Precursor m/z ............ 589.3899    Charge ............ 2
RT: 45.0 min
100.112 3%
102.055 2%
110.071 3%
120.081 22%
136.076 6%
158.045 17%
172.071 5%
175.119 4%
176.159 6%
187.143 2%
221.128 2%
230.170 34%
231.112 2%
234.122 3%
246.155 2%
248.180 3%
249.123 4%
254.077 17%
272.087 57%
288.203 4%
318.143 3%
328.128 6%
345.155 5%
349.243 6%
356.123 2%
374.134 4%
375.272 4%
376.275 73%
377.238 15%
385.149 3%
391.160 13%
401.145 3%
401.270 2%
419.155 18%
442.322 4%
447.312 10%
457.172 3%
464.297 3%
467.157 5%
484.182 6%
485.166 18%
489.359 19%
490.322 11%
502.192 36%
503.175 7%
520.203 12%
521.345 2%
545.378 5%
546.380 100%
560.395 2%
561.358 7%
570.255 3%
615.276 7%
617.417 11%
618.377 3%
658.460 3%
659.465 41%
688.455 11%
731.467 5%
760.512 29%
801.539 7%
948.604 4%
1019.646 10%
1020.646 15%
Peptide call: [TMT6plex]-FLAGLAK[TMT6plex]
Match confidence: secure
Lower-ranked matches: none
Molecular formula: C51[13C]8H98N10[15N]2O12
Error: +1.4 ppm
Matched intensity: 29%
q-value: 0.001
Protein match: Formate dehydrogenase (DQK91_15335, A0A6P1ZEJ8)
Location: 228-234
Taxon: Oceanidesulfovibrio marinus
Neutral mass: 1176.765 Da
Stretches of unproven order: none
Annotated peaks:
immonium F: 120.081
cleaved tag: 230.170
a1: 349.243
y1: 376.275
b1: 377.238
y6^2+: 401.270
y2: 447.312
b2: 490.322
y3: 560.395
b3: 561.358
y4: 617.417
b4: 618.377
y5: 688.455
b5: 731.467
y6: 801.539

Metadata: In terms of species, the sample is from Oceanidesulfovibrio marinus. The sample: run type: fraction series; strain: CS1; material: cells. Enzyme: trypsin. MS2 spectra: HCD, acquired on Q Exactive Plus.